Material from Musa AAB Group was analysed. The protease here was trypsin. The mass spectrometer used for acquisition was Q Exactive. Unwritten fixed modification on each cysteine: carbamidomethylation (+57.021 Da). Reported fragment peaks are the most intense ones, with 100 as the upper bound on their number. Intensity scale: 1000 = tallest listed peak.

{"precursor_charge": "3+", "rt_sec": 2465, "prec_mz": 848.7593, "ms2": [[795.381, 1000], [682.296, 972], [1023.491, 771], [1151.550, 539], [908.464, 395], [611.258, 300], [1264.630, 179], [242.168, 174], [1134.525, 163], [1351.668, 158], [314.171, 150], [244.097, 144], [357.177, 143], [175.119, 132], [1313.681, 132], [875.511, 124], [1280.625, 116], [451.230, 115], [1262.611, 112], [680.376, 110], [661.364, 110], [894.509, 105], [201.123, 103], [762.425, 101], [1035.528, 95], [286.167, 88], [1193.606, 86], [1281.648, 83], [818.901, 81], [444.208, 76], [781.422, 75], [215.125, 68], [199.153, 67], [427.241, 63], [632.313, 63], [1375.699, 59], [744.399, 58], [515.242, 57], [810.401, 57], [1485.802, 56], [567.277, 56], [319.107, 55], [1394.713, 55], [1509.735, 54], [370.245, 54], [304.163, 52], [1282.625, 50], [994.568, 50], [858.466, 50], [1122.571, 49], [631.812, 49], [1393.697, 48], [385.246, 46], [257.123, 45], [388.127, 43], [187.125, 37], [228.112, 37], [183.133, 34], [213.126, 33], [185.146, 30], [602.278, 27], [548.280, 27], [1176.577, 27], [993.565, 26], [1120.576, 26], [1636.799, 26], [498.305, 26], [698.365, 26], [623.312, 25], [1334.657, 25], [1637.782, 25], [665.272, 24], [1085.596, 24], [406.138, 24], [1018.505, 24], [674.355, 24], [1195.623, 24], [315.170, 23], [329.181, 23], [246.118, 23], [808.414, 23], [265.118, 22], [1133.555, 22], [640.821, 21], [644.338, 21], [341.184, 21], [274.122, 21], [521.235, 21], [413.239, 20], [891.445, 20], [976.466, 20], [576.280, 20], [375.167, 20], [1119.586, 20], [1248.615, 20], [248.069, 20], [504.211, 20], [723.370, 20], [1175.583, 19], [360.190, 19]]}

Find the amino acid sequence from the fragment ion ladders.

Precursor m/z = 848.7593, charge = 3+, neutral mass = 2543.256 Da.

In the y series, reading runs from the C-terminus and begins at water plus a proton (19.018):
y1 175.119: +156.101 = R
y2 304.163: +129.044 = E
y3 451.230: +147.067 = F
y4 611.258: +160.028 = C(+57.02)
y5 682.296: +71.038 = A
y6 795.381: +113.085 = L/I
y7 908.464: +113.083 = L/I
y8 1023.491: +115.027 = D
y9 1151.550: +128.059 = Q
y10 1264.630: +113.080 = L/I
y11 1351.668: +87.038 = S
y13 1509.735: +158.067 = maybe A + S, or G + T; order not shown
End of the y ladder to MH+: 1034.53 = residues left unassigned

b series (read from the N-terminus; start 1.007, a proton):
b? 370.245: +369.238 = residues left unassigned
b? 498.305: +128.060 = Q
b? 661.364: +163.059 = Y
b? 1035.528: +374.164 = residues left unassigned
b? 1122.571: +87.043 = S
b? 1193.606: +71.035 = A
b? 1280.625: +87.019 = S
b? 1393.697: +113.072 = L/I
b? 1636.799: +243.102 = maybe D + K, or D + Q, or E + N, or G + W; order not shown

These singly charged ions give only part of the sequence: <gap 369.238>QY<gap 374.164>SASLQDLLACFER. L stands for leucine or isoleucine, which have the same mass.

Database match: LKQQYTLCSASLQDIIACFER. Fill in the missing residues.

Gap 369.238 -> LKQ (369.238)
Gap 374.164 -> TLC(cam) (374.162)
Whole peptide: calculated 2543.251 Da, measured 2543.256.

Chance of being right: 99%
Peaks accounted for: 175.12 is y1; 201.12 is SL internal; 248.07 is CS internal; 257.12 is QQ internal; 265.12 is YT internal; 274.12 is LC internal; 304.16 is y2; 319.11 is CSA internal; 329.18 is SLQ internal; 357.18 is LQD internal; 370.25 is b3; 375.17 is TLC internal; 406.14 is CSAS internal; 413.24 is DIIA internal; 444.21 is SLQD internal; 451.23 is y3; 498.31 is b4; 521.24 is QQYT internal; 548.28 is KQQY internal; 567.28 is y9-H2O++; 576.28 is y9++; 611.26 is y4; 631.81 is b11-H2O++; 632.31 is b11-NH3++; 640.82 is b11++; 644.34 is b5-NH3; 661.36 is b5; 665.27 is y5-NH3; 682.30 is y5; 744.40 is b6-H2O; 795.38 is y6; 818.90 is b14++; 858.47 is b7-NH3; 891.45 is y7-NH3; 908.46 is y7; 1018.51 is b8-NH3; 1023.49 is y8; 1035.53 is b8; 1122.57 is b9; 1134.53 is y9-NH3; 1151.55 is y9; 1175.58 is b10-H2O; 1176.58 is b10-NH3; 1193.61 is b10; 1262.61 is b11-H2O; 1264.63 is y10; 1280.63 is b11; 1351.67 is y11; 1375.70 is b12-H2O; 1393.70 is b12; 1509.74 is y13; 1636.80 is b14